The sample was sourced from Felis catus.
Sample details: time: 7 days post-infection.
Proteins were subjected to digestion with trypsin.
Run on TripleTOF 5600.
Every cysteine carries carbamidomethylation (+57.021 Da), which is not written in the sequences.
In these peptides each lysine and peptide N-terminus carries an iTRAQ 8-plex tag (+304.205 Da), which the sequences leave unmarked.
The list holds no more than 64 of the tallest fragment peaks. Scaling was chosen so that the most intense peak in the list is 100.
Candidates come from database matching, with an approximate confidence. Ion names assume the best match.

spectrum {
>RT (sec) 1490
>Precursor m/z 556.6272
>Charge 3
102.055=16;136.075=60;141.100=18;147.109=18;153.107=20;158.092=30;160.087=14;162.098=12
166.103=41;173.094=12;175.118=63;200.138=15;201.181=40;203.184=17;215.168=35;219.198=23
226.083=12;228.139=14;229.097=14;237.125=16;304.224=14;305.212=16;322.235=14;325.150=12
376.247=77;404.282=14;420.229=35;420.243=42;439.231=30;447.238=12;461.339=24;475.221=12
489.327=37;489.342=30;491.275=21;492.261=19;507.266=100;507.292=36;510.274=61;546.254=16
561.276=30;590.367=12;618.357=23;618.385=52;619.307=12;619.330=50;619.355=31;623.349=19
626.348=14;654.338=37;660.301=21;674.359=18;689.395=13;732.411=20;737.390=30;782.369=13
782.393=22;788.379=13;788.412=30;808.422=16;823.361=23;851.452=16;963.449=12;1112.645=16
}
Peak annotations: 102.055 (imm(E)) | 136.075 (imm(Y)) | 158.092 (y1-NH3) | 175.118 (y1) | 305.212 (tag ion) | 420.243 (b1) | 475.221 (y4) | 491.275 (b2) | 546.254 (y5) | 619.330 (b3) | 660.301 (y6) | 732.411 (b4) | 823.361 (y7)
Rank 1: DAQILYNAGENR (confidence 0.99)
Monoisotopic mass: 1666.8582 Da; Precursor mass error: +1.0 ppm; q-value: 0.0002; Taxon: Felis catus; Observed mass: 1666.860 Da